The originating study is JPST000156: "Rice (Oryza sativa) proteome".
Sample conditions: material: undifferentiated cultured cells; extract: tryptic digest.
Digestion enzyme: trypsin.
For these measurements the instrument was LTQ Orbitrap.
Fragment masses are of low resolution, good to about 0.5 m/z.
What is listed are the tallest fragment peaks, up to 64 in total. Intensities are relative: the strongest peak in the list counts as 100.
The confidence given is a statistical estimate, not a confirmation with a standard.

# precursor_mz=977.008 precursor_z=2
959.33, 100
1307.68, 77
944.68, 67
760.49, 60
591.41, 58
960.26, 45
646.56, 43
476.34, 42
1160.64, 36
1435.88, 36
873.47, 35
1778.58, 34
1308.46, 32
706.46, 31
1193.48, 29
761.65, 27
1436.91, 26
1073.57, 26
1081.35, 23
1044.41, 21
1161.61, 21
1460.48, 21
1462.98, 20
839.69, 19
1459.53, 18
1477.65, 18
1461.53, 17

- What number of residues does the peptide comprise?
  18 amino acid residues.

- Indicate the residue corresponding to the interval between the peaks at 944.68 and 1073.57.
  The spacing comes out at 128.89. That corresponds to glutamate (E), residue mass 129.04.

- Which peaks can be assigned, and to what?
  {"y4": 476.34, "y7": 760.49, "y8": 873.47, "y9": 944.68, "y10": 1073.57, "y11": 1160.64, "y13": 1435.88, "b11": 1193.48, "b14": 1477.65, "b14-H2O": 1459.53, "y6 or b6": 646.56, "y12 or b12": 1307.68, "y7 13C": 761.65, "y11 13C": 1161.61, "y13 13C": 1436.91}

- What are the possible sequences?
  SPVYAQFSEALNGLSTIR
Probability correct: 0.99

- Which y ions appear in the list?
  y4, y7, y8, y9, y10, y11 and y13.

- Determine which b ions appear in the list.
  b11 and b14.

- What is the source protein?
  ABC-type xenobiotic transporter (OSJNBa0058K23.17, Q7XTT6), residues 1096 to 1113; number of other genes with the same peptide: 3.

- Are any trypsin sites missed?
  No.